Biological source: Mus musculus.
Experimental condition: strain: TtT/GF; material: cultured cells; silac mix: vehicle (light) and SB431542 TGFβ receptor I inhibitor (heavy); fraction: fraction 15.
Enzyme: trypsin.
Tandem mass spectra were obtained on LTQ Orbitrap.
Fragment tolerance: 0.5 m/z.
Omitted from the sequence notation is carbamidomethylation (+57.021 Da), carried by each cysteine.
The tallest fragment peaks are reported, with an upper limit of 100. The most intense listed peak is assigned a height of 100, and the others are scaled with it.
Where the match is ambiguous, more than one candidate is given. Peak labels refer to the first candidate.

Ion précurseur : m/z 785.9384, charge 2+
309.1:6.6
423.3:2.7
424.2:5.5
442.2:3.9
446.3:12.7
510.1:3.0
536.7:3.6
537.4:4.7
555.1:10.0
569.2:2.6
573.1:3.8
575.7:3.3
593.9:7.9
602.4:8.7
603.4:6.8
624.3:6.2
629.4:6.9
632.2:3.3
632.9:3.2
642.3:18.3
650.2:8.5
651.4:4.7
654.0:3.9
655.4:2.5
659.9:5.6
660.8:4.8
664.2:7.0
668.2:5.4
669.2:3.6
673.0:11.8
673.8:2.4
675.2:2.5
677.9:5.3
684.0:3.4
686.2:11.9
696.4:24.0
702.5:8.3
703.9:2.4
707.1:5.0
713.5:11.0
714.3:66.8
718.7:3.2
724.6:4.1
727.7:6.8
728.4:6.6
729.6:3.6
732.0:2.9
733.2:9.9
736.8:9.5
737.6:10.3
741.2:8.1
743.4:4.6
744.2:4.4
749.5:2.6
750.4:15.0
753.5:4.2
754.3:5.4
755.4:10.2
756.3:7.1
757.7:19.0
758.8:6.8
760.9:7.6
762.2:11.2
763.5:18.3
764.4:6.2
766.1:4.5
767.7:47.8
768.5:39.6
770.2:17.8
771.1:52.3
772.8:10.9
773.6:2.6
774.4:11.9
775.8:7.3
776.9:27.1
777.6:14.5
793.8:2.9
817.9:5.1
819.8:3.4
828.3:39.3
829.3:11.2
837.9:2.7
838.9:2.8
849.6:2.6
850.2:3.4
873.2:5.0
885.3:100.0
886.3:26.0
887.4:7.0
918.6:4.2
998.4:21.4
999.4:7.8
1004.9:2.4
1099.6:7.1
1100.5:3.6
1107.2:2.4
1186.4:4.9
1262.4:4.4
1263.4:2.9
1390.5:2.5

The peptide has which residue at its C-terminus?
R (arginine).

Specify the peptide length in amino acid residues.
15 amino acid residues.

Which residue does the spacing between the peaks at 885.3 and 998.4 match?
It works out to 113.1, which fits leucine or isoleucine (L/I) (residue mass 113.1).

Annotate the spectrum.
y2	309.1
y3	446.3
y5	602.4
y7	828.3
y8	885.3
y9	998.4
y11	1186.4
y13^2+	673.0
b6	573.1
b7	686.2
b8	743.4
b14	1390.5
y6-17	714.3
b6-18	555.1
b7-18	668.2
prec-18^2+	776.9
y7 isotope	829.3
y8 isotope	886.3
y9 isotope	999.4

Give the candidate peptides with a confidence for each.
ILSASTIGPEGVHQR(+6.02)
Conf.: 99%
Next best: none

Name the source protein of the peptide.
Isoform 7 of PALM2-AKAP2 fusion protein (Pakap, O54931-7), residues 151 to 165.

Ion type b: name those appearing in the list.
b6, b7, b8 and b14.

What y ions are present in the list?
y2, y3, y5, y7, y8, y9, y11 and y13.

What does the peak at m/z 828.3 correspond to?
m/z 828.3 is y7: the last 7 residues (PEGVHQR), charge 1+.